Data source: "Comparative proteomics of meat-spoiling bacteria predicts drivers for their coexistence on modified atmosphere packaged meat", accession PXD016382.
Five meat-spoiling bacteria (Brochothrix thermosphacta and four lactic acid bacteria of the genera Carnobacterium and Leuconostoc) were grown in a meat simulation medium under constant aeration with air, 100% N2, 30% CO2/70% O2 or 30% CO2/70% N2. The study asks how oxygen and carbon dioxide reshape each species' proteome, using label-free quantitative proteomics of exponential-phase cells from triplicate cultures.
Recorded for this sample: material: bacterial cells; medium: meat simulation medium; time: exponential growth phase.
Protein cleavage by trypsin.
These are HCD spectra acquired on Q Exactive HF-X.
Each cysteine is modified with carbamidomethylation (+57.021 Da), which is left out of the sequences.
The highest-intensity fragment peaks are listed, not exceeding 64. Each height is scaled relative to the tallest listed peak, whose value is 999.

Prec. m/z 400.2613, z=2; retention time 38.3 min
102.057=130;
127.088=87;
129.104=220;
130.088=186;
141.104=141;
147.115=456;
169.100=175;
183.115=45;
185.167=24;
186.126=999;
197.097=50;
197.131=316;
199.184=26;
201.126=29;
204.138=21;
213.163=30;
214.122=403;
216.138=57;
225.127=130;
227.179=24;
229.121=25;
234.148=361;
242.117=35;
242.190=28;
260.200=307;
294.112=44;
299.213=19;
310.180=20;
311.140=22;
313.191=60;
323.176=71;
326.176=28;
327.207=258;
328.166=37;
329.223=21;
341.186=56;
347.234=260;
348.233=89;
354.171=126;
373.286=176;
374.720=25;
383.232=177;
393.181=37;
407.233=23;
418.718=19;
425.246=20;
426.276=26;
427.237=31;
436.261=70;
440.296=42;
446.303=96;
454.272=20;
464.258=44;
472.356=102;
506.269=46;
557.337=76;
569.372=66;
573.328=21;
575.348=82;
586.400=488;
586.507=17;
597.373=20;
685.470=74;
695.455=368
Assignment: NVNVIIK - 99%
Modified residues: none
Chemical formula: C36H66N10O10
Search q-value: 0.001
Precursor neutral mass: 798.508 Da
Residues the ladder does not order: none
Peak assignments: 147.115 = y1+ | 260.200 = y2+ | 373.286 = y3+ | 472.356 = y4+ | 586.400 = y5+ | 685.470 = y6+ | 214.122 = b2+ | 328.166 = b3+ | 427.237 = b4+ | 129.104 = y1-H2O+ | 130.088 = y1-NH3+ | 242.190 = y2-H2O+ | 569.372 = y5-NH3+ | 197.097 = b2-NH3+ | 311.140 = b3-NH3+ | 186.126 = a2+ | 185.167 = internal-VI-CO | 199.184 = internal-II-CO | 213.163 = internal-VI | 227.179 = internal-II | 313.191 = internal-VNV | 327.207 = internal-NVI | 426.276 = internal-VNVI | 440.296 = internal-NVII